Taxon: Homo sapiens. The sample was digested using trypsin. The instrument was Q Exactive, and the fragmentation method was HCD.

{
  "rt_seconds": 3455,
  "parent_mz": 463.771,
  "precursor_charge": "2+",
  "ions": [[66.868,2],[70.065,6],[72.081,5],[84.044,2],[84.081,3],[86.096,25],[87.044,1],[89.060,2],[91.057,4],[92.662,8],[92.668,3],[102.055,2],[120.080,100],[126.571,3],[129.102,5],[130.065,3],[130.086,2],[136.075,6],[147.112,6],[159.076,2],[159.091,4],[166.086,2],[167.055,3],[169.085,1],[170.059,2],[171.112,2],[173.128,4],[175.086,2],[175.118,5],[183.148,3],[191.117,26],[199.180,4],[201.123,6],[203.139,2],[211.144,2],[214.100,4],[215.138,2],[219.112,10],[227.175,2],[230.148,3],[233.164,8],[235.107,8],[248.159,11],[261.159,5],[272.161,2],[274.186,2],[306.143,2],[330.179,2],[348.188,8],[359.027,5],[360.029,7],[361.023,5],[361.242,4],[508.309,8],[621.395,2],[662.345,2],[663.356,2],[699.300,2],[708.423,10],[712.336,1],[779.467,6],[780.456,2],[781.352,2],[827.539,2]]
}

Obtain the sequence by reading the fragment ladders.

The precursor ion at m/z 463.771 carries charge 2+, so its neutral mass is 925.527 Da.

y ions: C-terminus first, starting mass water plus a proton (19.018):
y1 147.112: +128.094 = K
y2 248.159: +101.047 = T
y3 361.242: +113.083 = L/I
y4 508.309: +147.067 = F
y5 621.395: +113.086 = L/I
y6 708.423: +87.028 = S
y7 779.467: +71.044 = A
Intact peptide (MH+) less the final y ion: 147.07 = F

Here is the b series, read from the N-terminus and starting from a proton (1.007):
b2 219.112: +218.105 = maybe A + F; order not shown
b3 306.143: +87.031 = S

Match = FASIFLTK, mass (calc.) = 925.527 Da. The mass differences alone cannot distinguish L from I.

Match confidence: secure
Matched peaks: immonium F (120.080), a2 (191.117), immonium L/I (86.096), y2 (248.159), b2 (219.112), y6 (708.423), internal SIF (348.188), internal IF-CO (233.164), y4 (508.309), y7 (779.467), y1 (147.112), internal SI (201.123), internal IF (261.159), y1-H2O (129.102), y3 (361.242), internal SI-CO (173.128), immonium K-NH3 (84.081), y2-H2O (230.148), internal LT (215.138), y5 (621.395), internal SIF-H2O (330.179), internal AS (159.076), internal ASI (272.161), y1-NH3 (130.086), b3 (306.143)